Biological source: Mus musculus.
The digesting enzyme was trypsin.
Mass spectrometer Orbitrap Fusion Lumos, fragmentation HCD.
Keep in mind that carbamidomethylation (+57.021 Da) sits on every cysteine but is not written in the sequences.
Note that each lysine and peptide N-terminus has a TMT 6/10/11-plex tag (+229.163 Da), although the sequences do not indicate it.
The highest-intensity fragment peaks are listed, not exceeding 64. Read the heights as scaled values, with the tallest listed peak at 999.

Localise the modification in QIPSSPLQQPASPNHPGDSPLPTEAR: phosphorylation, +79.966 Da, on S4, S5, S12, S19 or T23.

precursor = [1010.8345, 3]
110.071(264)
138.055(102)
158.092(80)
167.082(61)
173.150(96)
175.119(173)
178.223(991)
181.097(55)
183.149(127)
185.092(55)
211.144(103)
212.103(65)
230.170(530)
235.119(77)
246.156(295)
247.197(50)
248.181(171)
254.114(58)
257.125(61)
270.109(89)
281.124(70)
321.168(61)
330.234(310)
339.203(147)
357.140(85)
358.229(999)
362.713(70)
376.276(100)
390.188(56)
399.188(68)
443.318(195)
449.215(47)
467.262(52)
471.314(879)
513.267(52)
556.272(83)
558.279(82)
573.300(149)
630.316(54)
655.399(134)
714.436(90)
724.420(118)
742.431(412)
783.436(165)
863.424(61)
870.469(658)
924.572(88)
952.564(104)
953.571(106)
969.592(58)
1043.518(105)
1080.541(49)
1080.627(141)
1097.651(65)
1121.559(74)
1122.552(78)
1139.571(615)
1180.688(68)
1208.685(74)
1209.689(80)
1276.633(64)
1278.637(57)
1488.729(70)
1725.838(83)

The answer is S12, corresponding to QIPSSPLQQPAS(ph)PNHPGDSPLPTEAR. For b5 at 742.431, b7 at 952.564 and b8 at 1080.627, S12 gives a match and placement on S5 gives none. The observation of y8 at 870.469 and y12 at 1276.633 is consistent with S12 and inconsistent with S19. b4 at 655.399, b5 at 742.431 and b8 at 1080.627 will fit S12 but will not fit S4.

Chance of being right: 99%
Labelled peaks: 175.119: y1 +R, 246.156: y2 +A, 573.300: y5 +PTE, 783.436: y7 +PL, 870.469: y8 +S, 1139.571: y11 +PGD, 1276.633: y12 +H, 358.229: b1 +Q, 471.314: b2 +I, 655.399: b4 +PS, 742.431: b5 +S, 952.564: b7 +PL, 1080.627: b8 +Q, 1208.685: b9 +Q, 158.092: y1-NH3, 556.272: y5-NH3, 1121.559: y11-H2O, 1122.552: y11-NH3, 724.420: b5-H2O, 330.234: a1, 443.318: a2, 714.436: a5, 924.572: a7, 1180.688: a9, 167.082: int PS-H2O, 183.149: int IP-CO, 185.092: int PS, 211.144: int IP, 212.103: int PN, 235.119: int HP, 257.125: int QQ, 270.109: int PGD, 339.203: int PLQ, 357.140: int PGDS, 399.188: int PTEA, 467.262: int PLQQ, 110.071: H immonium, 230.170: intact tag, 953.571: b7 iso1, 1209.689: b9 iso1